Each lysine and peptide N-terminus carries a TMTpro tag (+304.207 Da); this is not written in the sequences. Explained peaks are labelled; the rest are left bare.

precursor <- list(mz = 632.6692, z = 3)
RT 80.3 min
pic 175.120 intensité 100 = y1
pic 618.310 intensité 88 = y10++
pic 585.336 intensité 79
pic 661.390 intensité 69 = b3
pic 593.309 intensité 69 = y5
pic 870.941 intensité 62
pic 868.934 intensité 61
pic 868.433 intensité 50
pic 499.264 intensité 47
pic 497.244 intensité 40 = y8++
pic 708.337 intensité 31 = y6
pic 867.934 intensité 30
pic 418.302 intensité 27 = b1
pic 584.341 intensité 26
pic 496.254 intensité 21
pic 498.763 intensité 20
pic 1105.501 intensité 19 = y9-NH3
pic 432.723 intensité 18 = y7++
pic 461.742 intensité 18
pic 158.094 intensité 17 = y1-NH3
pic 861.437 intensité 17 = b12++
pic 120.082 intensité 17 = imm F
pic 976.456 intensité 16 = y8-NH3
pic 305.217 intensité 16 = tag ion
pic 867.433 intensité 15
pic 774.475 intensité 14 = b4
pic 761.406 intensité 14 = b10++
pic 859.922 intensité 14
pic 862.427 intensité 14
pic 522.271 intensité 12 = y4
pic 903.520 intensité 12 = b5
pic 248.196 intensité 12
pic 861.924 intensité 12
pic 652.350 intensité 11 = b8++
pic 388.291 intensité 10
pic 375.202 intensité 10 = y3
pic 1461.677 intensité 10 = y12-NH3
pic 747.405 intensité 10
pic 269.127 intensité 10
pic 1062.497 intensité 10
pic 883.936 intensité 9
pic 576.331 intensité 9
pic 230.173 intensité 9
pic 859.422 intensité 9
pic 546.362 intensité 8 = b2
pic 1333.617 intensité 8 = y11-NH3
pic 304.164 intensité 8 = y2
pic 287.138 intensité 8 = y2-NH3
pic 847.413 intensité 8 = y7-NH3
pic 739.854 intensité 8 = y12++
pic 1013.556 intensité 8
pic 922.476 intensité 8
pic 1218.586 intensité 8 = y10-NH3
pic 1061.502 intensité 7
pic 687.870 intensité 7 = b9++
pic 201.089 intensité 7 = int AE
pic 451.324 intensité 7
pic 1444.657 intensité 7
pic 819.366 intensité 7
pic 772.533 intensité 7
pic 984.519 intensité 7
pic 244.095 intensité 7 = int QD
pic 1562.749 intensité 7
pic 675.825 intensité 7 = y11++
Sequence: LQDLEERDAFAER
Confidence: 0.99
Mods: only the fixed ones
Molecular formula: C75[13C]7H131N21[15N]2O28
Calculated monoisotopic mass: 1894.9709 Da
Error: +7.8 ppm
Share of listed intensity explained: 53%
Cleavages seen: 12 of 12
Precursor neutral mass: 1894.986 Da

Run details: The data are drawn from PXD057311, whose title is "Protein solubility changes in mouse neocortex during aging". Derived from Mus musculus. Enzymatic digestion was performed using trypsin. Instrument: Orbitrap Exploris 480, HCD.